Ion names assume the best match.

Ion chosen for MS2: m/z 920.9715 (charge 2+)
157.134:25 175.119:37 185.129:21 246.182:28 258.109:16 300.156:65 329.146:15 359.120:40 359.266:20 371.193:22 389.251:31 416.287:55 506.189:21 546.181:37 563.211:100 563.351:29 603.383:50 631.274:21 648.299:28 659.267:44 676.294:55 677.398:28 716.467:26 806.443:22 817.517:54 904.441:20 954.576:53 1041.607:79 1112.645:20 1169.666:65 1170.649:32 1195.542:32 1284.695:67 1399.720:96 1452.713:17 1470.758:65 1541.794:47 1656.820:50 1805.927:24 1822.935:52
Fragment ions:
175.119 y1
389.251 y3
603.383 y5
716.467 y6
817.517 y7
954.576 y8
1041.607 y9
1112.645 y10
1169.666 y11
1284.695 y12
1399.720 y13
1470.758 y14
1541.794 y15
1656.820 y16
185.129 b2
300.156 b3
371.193 b4
157.134 a2
258.109 int DAA
359.120 int ADDG
Candidate: ALDAADDGASHTITITLR
Confidence: confident, 99%
Chemical formula: C77H129N23O29; Precursor mass error: -2.3 ppm; Protein match: Succinate dehydrogenase iron-sulfur subunit (sdhB, A0ABY3YZP7); Protein positions: 12-29; Organism: Streptomyces rimosus; Order taken from the database: A1-L2, T14-I15, T16-L17

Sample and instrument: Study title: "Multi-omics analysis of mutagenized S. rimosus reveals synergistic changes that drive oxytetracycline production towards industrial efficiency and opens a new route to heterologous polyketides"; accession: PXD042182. Taxonomy: Streptomyces rimosus subsp. rimosus. Enzyme used for proteolysis: trypsin. MS/MS acquired on Q Exactive HF. The software merged each recognised isotope cluster into one peak at charge 1.